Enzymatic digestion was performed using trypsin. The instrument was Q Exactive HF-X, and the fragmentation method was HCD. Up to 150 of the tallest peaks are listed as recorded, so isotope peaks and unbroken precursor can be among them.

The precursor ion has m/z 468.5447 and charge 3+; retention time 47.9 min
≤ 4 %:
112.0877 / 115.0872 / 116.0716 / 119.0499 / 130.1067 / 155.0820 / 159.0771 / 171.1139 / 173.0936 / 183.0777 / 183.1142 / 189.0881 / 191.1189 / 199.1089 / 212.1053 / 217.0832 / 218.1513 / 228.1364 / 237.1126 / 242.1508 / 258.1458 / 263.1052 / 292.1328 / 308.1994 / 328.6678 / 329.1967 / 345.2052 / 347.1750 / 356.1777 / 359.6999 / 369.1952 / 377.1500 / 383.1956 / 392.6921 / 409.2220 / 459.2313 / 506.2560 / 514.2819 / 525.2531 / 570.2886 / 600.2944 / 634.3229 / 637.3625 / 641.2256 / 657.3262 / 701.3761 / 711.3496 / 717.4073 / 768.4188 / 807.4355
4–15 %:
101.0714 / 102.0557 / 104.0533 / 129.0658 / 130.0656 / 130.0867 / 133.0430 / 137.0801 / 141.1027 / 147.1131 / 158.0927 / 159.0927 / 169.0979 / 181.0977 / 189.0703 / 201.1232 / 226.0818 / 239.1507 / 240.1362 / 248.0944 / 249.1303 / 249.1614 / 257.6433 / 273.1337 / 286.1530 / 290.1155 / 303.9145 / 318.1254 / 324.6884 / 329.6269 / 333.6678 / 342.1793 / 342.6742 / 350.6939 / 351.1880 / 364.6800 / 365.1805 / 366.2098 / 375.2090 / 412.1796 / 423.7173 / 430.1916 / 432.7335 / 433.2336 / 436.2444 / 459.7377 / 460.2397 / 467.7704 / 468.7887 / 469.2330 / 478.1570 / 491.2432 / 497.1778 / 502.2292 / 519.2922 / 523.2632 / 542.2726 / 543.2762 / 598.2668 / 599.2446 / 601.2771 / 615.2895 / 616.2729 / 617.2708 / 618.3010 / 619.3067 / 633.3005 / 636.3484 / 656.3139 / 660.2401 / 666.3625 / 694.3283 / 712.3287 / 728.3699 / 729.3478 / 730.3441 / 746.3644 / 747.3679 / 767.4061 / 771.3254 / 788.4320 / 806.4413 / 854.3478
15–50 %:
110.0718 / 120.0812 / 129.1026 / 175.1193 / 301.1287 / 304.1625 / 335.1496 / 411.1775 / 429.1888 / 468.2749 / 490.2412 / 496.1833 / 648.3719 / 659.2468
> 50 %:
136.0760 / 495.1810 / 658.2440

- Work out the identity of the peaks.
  {"175.1193": "y1", "335.1496": "y2", "495.1810": "y3", "248.0944": "y3²⁺", "658.2440": "y4", "329.6269": "y4²⁺", "771.3254": "y5", "633.3005": "b5", "158.0927": "y1-NH3", "318.1254": "y2-NH3", "478.1570": "y3-NH3", "239.1507": "b2-H2O", "240.1362": "b2-NH3", "502.2292": "b4-NH3", "615.2895": "b5-H2O", "616.2729": "b5-NH3", "728.3699": "b6-H2O", "101.0714": "a1", "228.1364": "internal NL", "263.1052": "internal FD", "112.0877": "R-NH3 immonium", "120.0812": "F immonium", "133.0430": "C(cam) immonium", "136.0760": "Y immonium", "137.0801": "Y immonium+i", "496.1833": "y3+i", "617.2708": "b5-NH3+i", "659.2468": "y4+i"}

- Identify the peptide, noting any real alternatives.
  * QKFDNLYC[+57.0215]C[+57.0215]R (99%)
Looks chimeric with: HYQINQQWER [z=3] - b2 301.1287, y2 304.1625, b3 429.1888, y3 490.2412, b4 542.2726, y4 618.3010, b5 656.3139, y5 746.3644